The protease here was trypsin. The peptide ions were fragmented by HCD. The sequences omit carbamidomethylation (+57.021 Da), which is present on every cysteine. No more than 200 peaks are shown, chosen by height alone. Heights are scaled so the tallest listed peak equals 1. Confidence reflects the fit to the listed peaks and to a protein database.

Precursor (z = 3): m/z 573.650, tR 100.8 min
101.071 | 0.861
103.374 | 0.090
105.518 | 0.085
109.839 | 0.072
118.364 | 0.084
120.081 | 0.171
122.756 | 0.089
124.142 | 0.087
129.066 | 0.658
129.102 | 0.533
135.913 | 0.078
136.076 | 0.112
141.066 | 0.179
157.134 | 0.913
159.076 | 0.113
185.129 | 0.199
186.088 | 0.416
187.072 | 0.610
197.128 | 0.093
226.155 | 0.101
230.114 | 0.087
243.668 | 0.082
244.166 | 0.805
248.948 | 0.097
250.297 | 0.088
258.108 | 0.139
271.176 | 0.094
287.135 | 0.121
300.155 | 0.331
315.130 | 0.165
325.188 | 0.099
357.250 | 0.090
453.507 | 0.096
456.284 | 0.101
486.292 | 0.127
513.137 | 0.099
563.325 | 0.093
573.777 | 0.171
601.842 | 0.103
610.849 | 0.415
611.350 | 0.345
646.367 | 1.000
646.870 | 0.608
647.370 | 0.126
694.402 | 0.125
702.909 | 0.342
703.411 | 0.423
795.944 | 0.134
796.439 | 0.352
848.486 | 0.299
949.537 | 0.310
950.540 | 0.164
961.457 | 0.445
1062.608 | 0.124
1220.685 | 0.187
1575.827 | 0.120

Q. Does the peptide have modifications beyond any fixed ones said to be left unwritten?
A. Nope.

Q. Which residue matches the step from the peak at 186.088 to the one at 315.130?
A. They sit 129.042 apart, and that matches glutamate (E) (residue mass 129.043).

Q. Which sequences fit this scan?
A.
1. GAGELAGTLTFSKELPK 99%

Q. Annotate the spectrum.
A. 244.166 y2+ | 357.250 y3+ | 486.292 y4+ | 848.486 y7+ | 949.537 y8+ | 1220.685 y11+ | 610.849 y11++ | 646.367 y12++ | 702.909 y13++ | 795.944 y15++ | 129.066 b2+ | 186.088 b3+ | 315.130 b4+ | 129.102 y1-H2O+ | 226.155 y2-H2O+ | 601.842 y11-H2O++ | 694.402 y13-NH3++ | 101.071 a2+ | 287.135 a4+ | 141.066 int GT-H2O | 157.134 int LA-CO | 159.076 int GT | 185.129 int LA | 187.072 int GE | 230.114 int AGT | 258.108 int AGE | 300.155 int GEL | 120.081 imm F | 611.350 y11++ iso1 | 646.870 y12++ iso1 | 647.370 y12++ iso2 | 703.411 y13++ iso1 | 950.540 y8+ iso1

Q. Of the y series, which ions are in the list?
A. y2, y3, y4, y7, y8, y11, y12, y13 and y15.

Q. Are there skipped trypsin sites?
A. Uncut after K13; total 1.

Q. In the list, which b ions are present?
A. b2, b3 and b4.

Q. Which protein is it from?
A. Zinc finger protein 385A (ZNF385A, Q96PM9), residues 305 to 321.